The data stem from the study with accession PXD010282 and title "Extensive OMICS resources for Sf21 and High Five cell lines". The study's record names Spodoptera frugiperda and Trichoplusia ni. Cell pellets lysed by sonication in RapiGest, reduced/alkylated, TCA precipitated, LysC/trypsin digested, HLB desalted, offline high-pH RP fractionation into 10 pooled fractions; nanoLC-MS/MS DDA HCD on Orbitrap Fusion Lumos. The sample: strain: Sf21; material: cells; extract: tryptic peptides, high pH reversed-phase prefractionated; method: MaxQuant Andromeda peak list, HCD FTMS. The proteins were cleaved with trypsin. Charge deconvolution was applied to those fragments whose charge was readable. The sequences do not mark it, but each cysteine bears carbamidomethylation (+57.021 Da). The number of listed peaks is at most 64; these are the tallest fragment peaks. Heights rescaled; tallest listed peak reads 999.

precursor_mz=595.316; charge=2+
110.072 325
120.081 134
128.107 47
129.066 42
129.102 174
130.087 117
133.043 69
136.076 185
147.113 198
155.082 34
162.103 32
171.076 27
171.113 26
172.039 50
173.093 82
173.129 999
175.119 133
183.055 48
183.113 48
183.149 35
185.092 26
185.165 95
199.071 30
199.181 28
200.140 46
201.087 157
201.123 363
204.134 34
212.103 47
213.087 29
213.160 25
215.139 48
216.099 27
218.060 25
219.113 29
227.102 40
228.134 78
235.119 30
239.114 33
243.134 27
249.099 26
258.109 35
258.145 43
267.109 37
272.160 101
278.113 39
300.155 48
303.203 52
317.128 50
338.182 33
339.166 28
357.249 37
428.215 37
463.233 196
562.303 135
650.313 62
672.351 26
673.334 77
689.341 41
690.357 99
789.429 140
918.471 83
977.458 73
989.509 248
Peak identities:
mz,ion
147.113,y1 +K
303.203,y3 +GV
463.233,y4 +C
562.303,y5 +V
690.357,y6 +Q
789.429,y7 +V
918.471,y8 +E
989.509,y9 +A
201.123,b2 +SI
272.160,b3 +A
129.102,y1-H2O
130.087,y1-NH3
673.334,y6-NH3
183.113,b2-H2O
173.129,a2
173.093,int AE-CO
200.140,int VQ-CO
201.087,int AE
218.060,int CG
228.134,int VQ
300.155,int AEV
317.128,int VCG
428.215,int AEVQ
133.043,C(cam) immonium
Sequence: SIAEVQVCGVK
P(correct): 0.99
Chemical formula: C50H88N14O17S
Monoisotopic mass: 1188.6173 Da
Backbone bonds with an ion: 8 of 10